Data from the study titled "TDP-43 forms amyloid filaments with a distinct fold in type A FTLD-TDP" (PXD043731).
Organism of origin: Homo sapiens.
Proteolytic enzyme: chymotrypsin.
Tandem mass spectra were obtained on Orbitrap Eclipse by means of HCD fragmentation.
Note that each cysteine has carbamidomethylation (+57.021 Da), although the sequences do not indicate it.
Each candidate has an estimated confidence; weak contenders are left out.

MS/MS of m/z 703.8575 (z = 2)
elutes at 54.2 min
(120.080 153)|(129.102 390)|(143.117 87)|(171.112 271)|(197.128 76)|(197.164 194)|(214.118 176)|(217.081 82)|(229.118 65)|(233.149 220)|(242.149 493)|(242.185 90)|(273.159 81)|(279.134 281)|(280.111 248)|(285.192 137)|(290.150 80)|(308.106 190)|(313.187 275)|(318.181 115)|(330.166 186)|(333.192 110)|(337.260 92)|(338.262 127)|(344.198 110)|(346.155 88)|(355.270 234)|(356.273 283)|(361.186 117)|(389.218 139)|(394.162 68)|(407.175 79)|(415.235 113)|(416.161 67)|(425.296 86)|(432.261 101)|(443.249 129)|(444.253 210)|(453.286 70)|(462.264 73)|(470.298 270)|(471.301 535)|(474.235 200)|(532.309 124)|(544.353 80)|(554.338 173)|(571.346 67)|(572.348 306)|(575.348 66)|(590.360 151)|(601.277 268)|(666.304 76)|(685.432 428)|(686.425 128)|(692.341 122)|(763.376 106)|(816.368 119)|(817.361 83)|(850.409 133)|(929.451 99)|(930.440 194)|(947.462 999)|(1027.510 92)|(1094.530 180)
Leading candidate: VAAAFPSACGKTNL (prob. 99%)
Modifications: only the fixed ones | Backbone bonds with an ion: 8 of 13 | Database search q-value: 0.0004 | Species: Homo sapiens | Order not fixed by the main ion series: V1-A2, G10-L14
Annotation:
532.309  y5
692.341  y6
763.376  y7
850.409  y8
947.462  y9
474.235  y9^2+
1094.530  y10
171.112  b2
242.149  b3
313.187  b4
229.118  y2-NH3
330.166  y3-NH3
929.451  y9-H2O
930.440  y9-NH3
143.117  a2
285.192  a4
214.118  int AAA
290.150  int AAF
346.155  int CGK
361.186  int AAAF
416.161  int PSAC
601.277  int PSACGK
120.080  Imm-F